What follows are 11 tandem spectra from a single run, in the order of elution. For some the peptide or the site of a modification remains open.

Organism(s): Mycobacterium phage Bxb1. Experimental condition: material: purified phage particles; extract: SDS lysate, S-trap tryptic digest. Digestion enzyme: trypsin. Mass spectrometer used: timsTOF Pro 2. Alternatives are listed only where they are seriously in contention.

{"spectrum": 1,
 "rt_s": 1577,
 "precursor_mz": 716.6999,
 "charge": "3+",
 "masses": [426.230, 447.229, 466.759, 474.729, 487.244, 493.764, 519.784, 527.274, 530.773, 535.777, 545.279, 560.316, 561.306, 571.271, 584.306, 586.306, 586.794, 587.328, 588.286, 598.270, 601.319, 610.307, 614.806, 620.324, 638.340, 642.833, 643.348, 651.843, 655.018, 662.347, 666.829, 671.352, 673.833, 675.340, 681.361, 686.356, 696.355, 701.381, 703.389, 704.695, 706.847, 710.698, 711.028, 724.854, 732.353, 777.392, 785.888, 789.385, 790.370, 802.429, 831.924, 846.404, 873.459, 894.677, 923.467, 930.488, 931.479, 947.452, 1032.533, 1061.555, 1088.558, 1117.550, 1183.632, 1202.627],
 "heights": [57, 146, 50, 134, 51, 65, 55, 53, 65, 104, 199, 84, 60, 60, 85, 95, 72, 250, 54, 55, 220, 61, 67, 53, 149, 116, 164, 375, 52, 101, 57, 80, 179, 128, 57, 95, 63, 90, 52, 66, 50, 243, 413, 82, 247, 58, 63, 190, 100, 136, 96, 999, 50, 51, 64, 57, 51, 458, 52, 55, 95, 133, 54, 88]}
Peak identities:
- 447.23: y4
- 560.32: y5 +L
- 675.34: y6 +D
- 732.35: y7 +G
- 789.39: y8 +G
- 846.40: y9 +G
- 947.45: y10 +T
- 530.77: y11^2 +L
- 1117.55: y12 +G
- 673.83: y15^2 +AGT
- 487.24: b5
- 701.38: b7 +TI
- 802.43: b8 +T
- 873.46: b9 +A
- 930.49: b10 +G
- 1088.56: b12 +TG
- 601.32: b13^2 +L
- 651.84: b14^2 +T
- 571.27: b6-17
- 535.78: b12-18^2
- 1183.63: b13-18
- 642.83: b14-18^2
- 671.35: b15-18^2
- 785.89: b18-18^2
- 710.70: precursor-18^3
- 711.03: precursor-17^3
Assignment: ADKATTITAGTGLTGGGDLSANR
Probability correct: 0.99
Alternative assignments: none
Chemical formula: C87H150N28O35; Precursor error: -1.8 ppm; Taxon: Mycobacterium phage; Precursor neutral mass: 2147.078 Da

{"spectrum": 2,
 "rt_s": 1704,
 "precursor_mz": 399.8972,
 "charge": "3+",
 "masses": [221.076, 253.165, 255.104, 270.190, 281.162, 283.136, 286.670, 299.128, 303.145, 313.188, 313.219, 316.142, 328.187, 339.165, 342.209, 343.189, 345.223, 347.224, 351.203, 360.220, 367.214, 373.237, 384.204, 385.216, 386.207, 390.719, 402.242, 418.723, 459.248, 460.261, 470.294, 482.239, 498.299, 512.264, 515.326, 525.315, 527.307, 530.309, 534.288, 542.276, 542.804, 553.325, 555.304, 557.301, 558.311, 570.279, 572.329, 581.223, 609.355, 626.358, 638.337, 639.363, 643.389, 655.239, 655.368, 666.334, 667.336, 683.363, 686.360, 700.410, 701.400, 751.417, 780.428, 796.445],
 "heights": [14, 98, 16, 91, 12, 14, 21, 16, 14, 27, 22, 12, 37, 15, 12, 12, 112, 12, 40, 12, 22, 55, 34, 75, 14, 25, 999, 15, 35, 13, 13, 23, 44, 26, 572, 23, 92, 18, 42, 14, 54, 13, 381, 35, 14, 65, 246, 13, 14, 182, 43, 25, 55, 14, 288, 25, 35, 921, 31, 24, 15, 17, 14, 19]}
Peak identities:
- 345.22: y3 +GLR
- 402.24: y4 +G
- 515.33: y5 +I
- 643.39: y6 +Q
- 700.41: y7 +G
- 542.80: y10^2 +RMP
- 270.19: b2 +IR
- 555.30: b5 +MPG
- 683.36: b6 +Q
- 796.45: b7 +I
- 385.22: y4-17
- 498.30: y5-17
- 626.36: y6-17
- 780.43: y8-17
- 390.72: y8-17^2
- 534.29: y10-17^2
- 253.17: b2-17
- 384.20: b3-17
- 666.33: b6-17
- 418.72: b8-17^2
- 373.24: a3
- 527.31: a5
- 655.37: a6
- 283.14: PGQ internal
Assignment: IRMPGQIGGLR
Probability correct: 0.90
Alternative assignments: none
Chemical formula: C51H92N18O13S; Precursor error: -9.5 ppm; Taxon: Mycobacterium phage; Precursor neutral mass: 1196.670 Da

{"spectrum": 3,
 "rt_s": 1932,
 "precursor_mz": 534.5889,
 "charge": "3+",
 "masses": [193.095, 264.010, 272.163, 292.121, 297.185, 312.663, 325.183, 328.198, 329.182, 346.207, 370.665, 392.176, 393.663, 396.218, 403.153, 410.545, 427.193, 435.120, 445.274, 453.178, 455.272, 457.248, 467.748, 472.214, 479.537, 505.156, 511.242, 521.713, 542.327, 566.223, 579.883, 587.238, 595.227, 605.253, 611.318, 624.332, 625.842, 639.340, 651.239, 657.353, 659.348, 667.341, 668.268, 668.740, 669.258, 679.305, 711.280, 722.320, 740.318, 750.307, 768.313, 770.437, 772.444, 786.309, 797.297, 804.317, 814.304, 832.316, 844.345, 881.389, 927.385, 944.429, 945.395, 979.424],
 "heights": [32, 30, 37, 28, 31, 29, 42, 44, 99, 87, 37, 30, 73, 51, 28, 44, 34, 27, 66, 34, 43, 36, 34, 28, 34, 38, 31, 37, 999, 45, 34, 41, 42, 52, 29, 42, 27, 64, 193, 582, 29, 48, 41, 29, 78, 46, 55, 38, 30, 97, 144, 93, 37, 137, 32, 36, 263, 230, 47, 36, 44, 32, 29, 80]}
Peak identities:
- 346.21: y3 +QAK
- 445.27: y4 +V
- 542.33: y5 +P
- 657.35: y6 +D
- 329.18: y6^2
- 770.44: y7 +L
- 669.26: b6
- 832.32: b7 +Y
- 945.40: b8 +L
- 328.20: y3-18
- 639.34: y6-18
- 605.25: b6-64
- 651.24: b6-18
- 768.31: b7-64
- 814.30: b7-18
- 927.39: b8-18
- 804.32: a7
- 325.18: PVQ internal
- 453.18: M(ox)FTG internal
Assignment: DTM(ox)FTGYLDPVQAK
Probability correct: 0.90
Alternative assignments: none
Chemical formula: C71H108N16O24S; Precursor error: +0.3 ppm; Taxon: Mycobacterium phage; Precursor neutral mass: 1600.745 Da

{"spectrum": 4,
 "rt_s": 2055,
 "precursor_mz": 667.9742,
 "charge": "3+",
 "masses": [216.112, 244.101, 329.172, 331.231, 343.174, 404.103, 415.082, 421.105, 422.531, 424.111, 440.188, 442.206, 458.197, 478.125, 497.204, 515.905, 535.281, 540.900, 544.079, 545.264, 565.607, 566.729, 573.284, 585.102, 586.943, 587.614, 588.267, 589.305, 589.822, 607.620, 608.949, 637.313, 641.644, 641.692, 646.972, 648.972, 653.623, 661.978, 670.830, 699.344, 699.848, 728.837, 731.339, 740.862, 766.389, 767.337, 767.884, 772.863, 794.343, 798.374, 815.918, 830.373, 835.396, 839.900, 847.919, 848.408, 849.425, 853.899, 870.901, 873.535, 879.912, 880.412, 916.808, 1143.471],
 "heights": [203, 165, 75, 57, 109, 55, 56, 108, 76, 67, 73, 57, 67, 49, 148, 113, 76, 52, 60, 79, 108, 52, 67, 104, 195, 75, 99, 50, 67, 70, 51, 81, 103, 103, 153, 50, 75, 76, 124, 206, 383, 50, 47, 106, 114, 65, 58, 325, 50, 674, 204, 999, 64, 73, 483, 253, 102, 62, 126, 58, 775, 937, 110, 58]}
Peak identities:
- 589.31: y9^2
- 670.83: y10^2 +Y
- 699.34: y11^2 +G
- 772.86: y12^2 +M(ox)
- 830.37: y13^2 +D
- 879.91: y14^2 +V
- 586.94: y14^3
- 343.17: b3 +GWV
- 458.20: b4 +D
- 740.86: y12-64^2
- 798.37: y13-64^2
- 870.90: y14-18^2
- 440.19: b4-18
- 216.11: a2
- 661.98: precursor-18^3
- 880.41: y14^2 M+1
Assignment: GWVDM(ox)GYTIVEREQM(ox)R
Probability correct: 0.90
Alternative assignments: none
Chemical formula: C85H132N24O28S2; Precursor error: -3.8 ppm; Taxon: Mycobacterium phage; Precursor neutral mass: 2000.901 Da

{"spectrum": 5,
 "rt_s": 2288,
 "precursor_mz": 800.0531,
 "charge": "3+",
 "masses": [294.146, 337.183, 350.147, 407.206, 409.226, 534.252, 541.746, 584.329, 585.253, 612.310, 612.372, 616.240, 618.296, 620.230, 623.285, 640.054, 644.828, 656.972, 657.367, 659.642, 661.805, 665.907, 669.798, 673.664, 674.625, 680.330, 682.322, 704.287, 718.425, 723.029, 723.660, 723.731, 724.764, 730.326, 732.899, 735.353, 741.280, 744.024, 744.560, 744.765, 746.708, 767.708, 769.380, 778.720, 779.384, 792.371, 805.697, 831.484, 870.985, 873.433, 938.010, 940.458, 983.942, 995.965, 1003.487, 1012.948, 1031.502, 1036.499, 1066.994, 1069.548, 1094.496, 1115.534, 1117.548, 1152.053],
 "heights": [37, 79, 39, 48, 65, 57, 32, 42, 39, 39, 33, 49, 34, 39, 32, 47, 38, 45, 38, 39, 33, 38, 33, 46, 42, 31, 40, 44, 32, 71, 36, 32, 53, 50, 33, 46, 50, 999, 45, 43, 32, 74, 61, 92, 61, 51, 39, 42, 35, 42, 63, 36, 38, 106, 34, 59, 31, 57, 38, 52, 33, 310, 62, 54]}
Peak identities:
- 779.38: y6
- 995.97: y17^2
- 1031.50: y18^2 +A
- 1066.99: y19^2 +A
- 1115.53: y20^2 +P
- 744.02: y20^3
- 337.18: b4
- 1003.49: y8-17
- 778.72: precursor-64^3
Assignment: PAPAADM(ox)TTLAGHQQLWDTVMK
Probability correct: 0.35
Alternative assignments: PAPAADMTTLAGHQQLWDTVM(ox)K, probability 0.25; something else, probability 0.40
Precursor neutral mass: 2397.137 Da

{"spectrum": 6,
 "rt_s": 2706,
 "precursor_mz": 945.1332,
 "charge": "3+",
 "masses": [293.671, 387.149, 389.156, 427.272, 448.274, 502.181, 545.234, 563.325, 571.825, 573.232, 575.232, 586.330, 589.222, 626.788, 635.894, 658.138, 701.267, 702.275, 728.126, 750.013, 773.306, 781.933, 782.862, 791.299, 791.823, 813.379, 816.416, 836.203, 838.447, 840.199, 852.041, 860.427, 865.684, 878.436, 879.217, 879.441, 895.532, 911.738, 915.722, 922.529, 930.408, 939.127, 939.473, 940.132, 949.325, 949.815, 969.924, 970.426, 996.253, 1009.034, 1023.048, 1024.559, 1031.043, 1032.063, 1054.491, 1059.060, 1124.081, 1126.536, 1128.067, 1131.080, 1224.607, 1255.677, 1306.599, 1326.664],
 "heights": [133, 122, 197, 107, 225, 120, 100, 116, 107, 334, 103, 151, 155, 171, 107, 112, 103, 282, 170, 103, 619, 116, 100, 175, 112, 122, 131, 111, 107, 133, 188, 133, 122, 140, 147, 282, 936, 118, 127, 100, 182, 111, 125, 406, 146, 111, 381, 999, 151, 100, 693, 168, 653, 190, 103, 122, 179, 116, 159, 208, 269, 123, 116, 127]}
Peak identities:
- 586.33: y5
- 293.67: y5^2
- 895.53: y8 +PVI
- 448.27: y8^2
- 1031.04: y19^2
- 1131.08: y21^2 +EA
- 878.44: y24^3 +GEW
- 387.15: b4
- 573.23: b5 +W
- 702.28: b6 +E
- 773.31: b7 +A
- 969.92: b18^2
- 545.23: a5
- 939.13: precursor-18^3
- 939.47: precursor-17^3
Assignment: AEGEWEAPTSTPHGLEM(ox)VPVIPISNR
Probability correct: 0.60
Alternative assignments: something else, probability 0.40
Precursor neutral mass: 2832.378 Da

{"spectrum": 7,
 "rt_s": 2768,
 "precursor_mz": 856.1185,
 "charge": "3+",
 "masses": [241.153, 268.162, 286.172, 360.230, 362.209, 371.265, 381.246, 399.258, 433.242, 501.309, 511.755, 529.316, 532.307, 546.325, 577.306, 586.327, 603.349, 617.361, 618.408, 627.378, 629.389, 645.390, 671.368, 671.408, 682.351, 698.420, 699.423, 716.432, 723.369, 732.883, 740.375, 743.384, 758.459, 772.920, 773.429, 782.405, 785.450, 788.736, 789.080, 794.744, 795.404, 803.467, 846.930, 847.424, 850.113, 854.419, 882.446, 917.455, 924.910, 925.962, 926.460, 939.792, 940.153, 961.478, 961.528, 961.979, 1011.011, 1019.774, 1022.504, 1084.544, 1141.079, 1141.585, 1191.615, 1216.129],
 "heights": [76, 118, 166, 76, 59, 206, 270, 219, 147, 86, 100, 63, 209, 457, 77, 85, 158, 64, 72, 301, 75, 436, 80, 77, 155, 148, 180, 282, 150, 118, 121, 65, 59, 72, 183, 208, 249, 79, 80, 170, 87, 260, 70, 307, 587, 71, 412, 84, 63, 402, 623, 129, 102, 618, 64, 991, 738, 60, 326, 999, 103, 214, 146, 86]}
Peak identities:
- 577.31: y5
- 740.38: y6 +Y
- 854.42: y7 +N
- 1022.50: y9 +PA
- 511.76: y9^2
- 682.35: y12^2 +RAN
- 782.41: y14^2 +TV
- 846.93: y15^2 +E
- 882.45: y16^2 +A
- 925.96: y17^2 +S
- 961.48: y18^2 +A
- 1011.01: y19^2 +V
- 1084.54: y20^2 +F
- 1141.08: y21^2 +I
- 1191.62: y22^2 +T
- 794.74: y22^3
- 286.17: b3 +IAT
- 399.26: b4 +I
- 546.33: b5 +F
- 645.39: b6 +V
- 716.43: b7 +A
- 803.47: b8 +S
- 772.92: b15^2
- 723.37: y13-17^2
- 917.46: y17-17^2
- 268.16: b3-18
- 381.25: b4-18
- 627.38: b6-18
- 698.42: b7-18
- 785.45: b8-18
- 671.37: b13-18^2
- 371.27: a4
- 850.11: precursor-18^3
- 362.21: TIF internal
- 433.24: ATIF internal
- 926.46: y17^2 M+1
- 961.98: y18^2 M+1
- 1141.59: y21^2 M+1
Assignment: IATIFVASAETVRANPANYLGTMR
Probability correct: 0.99
Alternative assignments: none
Chemical formula: C113H184N32O34S; Precursor error: -1.4 ppm; Taxon: Mycobacterium phage; Precursor neutral mass: 2565.334 Da

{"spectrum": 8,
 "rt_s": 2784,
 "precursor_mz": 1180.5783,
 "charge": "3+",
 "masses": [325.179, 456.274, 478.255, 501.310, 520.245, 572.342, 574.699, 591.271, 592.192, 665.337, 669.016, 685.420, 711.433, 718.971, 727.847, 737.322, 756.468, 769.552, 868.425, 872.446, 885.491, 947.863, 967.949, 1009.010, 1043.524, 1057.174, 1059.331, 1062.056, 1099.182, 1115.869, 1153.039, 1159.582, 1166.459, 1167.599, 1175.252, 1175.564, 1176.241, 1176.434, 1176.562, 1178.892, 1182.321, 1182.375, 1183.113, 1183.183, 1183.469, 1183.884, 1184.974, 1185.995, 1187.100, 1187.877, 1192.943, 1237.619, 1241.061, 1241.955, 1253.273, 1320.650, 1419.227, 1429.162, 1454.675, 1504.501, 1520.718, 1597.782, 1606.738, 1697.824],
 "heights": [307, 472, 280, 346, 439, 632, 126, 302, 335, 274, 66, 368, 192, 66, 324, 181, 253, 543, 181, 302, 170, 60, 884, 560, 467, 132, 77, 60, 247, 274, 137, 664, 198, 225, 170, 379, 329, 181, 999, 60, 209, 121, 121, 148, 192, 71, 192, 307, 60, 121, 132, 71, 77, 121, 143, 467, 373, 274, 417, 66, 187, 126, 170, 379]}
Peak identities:
- 591.27: y5
- 1454.68: y13
- 727.85: y13^2
- 967.95: y18^2
- 501.31: b5
- 572.34: b6 +A
- 685.42: b7 +I
- 756.47: b8 +A
- 1043.52: b21^2
- 885.49: b9-18
Assignment: TKVATAIAM(ox)AFDNAALHGTNAPSAFQGYLDQSNK
Probability correct: 0.60
Alternative assignments: something else, probability 0.40
Precursor neutral mass: 3538.713 Da

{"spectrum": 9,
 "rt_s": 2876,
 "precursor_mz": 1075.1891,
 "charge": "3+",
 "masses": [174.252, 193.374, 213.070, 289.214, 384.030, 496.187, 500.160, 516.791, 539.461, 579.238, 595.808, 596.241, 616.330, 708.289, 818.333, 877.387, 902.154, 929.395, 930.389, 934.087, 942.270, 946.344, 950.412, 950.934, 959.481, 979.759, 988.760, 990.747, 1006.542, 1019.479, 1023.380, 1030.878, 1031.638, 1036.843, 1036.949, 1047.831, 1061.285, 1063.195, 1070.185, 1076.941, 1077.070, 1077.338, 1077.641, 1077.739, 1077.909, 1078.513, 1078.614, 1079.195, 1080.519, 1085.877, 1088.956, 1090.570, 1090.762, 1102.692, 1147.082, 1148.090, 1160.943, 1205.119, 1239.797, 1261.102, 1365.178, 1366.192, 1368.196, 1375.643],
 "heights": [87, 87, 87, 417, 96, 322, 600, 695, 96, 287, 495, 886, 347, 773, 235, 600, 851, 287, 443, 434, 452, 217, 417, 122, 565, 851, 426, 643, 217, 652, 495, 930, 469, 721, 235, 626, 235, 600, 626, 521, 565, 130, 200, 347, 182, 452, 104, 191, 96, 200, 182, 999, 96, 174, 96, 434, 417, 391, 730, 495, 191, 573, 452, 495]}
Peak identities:
- 616.33: y11^2
- 1090.57: y19^2
- 1148.09: y20^2 +D
- 1365.18: y24^2
- 959.48: y25^3 +F
- 1036.84: y27^3 +TM
- 596.24: b5
- 929.40: b8 +GYL
- 1261.10: b22^2
Assignment: DTMFTGYLDPVQAKDYFAEAEKTSIVQR
Probability correct: 0.60
Alternative assignments: something else, probability 0.40
Precursor neutral mass: 3222.545 Da

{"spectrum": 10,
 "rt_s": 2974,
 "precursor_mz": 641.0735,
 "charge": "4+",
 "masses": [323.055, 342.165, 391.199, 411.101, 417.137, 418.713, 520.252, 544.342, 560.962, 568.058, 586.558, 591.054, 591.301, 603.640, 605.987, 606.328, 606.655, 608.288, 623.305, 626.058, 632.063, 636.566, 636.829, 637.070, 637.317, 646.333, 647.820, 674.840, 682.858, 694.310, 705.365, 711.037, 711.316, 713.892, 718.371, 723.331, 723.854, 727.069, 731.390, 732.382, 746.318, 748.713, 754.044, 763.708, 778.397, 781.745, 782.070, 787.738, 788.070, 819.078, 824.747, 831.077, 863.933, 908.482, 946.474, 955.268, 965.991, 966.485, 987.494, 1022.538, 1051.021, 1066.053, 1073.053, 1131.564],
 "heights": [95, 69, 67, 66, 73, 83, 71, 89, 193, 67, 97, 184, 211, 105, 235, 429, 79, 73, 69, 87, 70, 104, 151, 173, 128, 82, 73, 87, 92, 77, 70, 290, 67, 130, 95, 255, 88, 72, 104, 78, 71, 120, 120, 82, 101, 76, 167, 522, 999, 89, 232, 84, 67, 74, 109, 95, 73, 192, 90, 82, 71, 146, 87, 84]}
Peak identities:
- 723.33: y6
- 418.71: y7^2 +L
- 674.84: y11^2
- 731.39: y12^2 +L
- 908.48: y15^2 +PEK
- 605.99: y15^3
- 965.99: y16^2 +D
- 1022.54: y17^2 +I
- 1066.05: y18^2 +S
- 711.04: y18^3
- 754.04: y19^3 +E
- 787.74: y20^3 +T
- 591.05: y20^4
- 746.32: b7
- 636.57: precursor-18^4
- 636.83: precursor-17^4
- 591.30: y20^4 M+1
- 788.07: y20^3 M+1
Assignment: AETESIDPEKLRDQLLDAFENK
Probability correct: 0.90
Alternative assignments: none
Chemical formula: C110H177N29O41; Precursor error: -0.3 ppm; Taxon: Mycobacterium phage; Precursor neutral mass: 2560.265 Da

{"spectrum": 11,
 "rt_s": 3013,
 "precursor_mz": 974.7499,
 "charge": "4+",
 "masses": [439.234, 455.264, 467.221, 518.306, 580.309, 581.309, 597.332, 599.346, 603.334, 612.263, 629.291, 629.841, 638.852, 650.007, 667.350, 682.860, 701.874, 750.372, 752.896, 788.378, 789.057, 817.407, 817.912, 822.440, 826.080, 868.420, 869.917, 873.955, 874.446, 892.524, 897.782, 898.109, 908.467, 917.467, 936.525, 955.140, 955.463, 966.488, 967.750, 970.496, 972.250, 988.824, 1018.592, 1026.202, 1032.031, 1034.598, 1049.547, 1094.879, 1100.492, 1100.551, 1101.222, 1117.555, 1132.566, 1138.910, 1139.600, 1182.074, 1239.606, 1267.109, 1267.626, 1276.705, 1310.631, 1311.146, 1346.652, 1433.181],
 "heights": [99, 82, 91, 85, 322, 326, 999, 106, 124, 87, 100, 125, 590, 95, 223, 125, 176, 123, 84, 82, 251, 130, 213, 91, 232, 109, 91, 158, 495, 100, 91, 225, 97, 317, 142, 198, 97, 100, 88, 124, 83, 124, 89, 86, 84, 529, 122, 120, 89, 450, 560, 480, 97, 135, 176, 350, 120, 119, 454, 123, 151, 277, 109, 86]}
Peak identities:
- 752.90: y14^2
- 817.41: y15^2 +E
- 873.96: y16^2 +I
- 917.47: y17^2 +S
- 1117.56: y21^2
- 1182.07: y22^2 +E
- 788.38: y22^3
- 826.08: y23^3 +L
- 1267.11: y24^2 +G
- 1310.63: y25^2 +S
- 897.78: y26^3 +A
- 1100.55: y32^3
- 597.33: b7
- 822.44: b9 +PQ
- 1034.60: b11 +LV
- 1276.71: b14 +GNA
- 518.31: y4-18
- 908.47: y17-18^2
- 467.22: b6-17
- 580.31: b7-17
- 970.50: precursor-17^4
- 817.91: y15^2 M+1
- 898.11: y26^3 M+1
Assignment: AAGGLNLPQLVGNASGLEGDDLSIETATNVDGGRPYVVR
Probability correct: 0.90
Alternative assignments: none
Chemical formula: C166H271N49O59; Precursor error: -0.2 ppm; Taxon: Mycobacterium phage; Precursor neutral mass: 3894.970 Da